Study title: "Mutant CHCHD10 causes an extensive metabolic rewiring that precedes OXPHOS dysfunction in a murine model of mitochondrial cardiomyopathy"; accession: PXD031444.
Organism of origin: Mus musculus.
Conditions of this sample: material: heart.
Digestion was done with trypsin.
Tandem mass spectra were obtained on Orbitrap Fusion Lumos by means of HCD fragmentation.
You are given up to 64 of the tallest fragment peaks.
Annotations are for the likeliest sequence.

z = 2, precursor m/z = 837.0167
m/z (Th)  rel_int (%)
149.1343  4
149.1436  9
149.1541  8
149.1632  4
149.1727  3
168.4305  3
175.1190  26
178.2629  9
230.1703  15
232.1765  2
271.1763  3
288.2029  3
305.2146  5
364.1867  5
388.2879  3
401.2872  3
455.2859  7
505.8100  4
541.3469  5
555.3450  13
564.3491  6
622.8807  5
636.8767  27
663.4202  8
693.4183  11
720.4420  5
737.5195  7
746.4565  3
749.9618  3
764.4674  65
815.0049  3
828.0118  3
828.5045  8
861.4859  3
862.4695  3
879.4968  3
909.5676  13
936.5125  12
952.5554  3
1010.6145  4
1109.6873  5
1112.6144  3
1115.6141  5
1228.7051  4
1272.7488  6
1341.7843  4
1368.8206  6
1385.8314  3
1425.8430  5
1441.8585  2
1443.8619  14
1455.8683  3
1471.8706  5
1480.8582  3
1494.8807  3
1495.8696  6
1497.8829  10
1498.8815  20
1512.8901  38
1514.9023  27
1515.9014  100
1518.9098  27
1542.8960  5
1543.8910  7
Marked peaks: y1 at 175.1190 | y2 at 288.2029 | y3 at 401.2872 | y4 at 564.3491 | y5 at 663.4202 | y6 at 764.4674 | y7 at 879.4968 | y8 at 936.5125 | b1 at 737.5195 | b3 at 909.5676 | b4 at 1010.6145 | b4++ at 505.8100 | b5 at 1109.6873 | b5++ at 555.3450 | b6 at 1272.7488 | b6++ at 636.8767 | b7 at 1385.8314 | b7++ at 693.4183 | b8++ at 749.9618 | y2-NH3 at 271.1763 | y6-H2O at 746.4565 | y7-H2O at 861.4859 | y7-NH3 at 862.4695 | precursor-H2O++ at 828.0118 | precursor-NH3++ at 828.5045 | int(TVY) at 364.1867 | whole tag at 305.2146
ID: (tmtpro)-K(tmtpro)GDTVYILR, near certain, 99%
PTMs: a TMTpro tag on the N-terminus and a TMTpro tag on K1; Precursor mass error: +1.2 ppm; Share of listed intensity explained: 40%; Bond coverage: 8 of 8; Protein: Sorbin and SH3 domain-containing protein 2 (Sorbs2, Q3UTJ2); Position in protein: 966-974; Protein's organism: Mus musculus; Precursor neutral mass: 1672.019 Da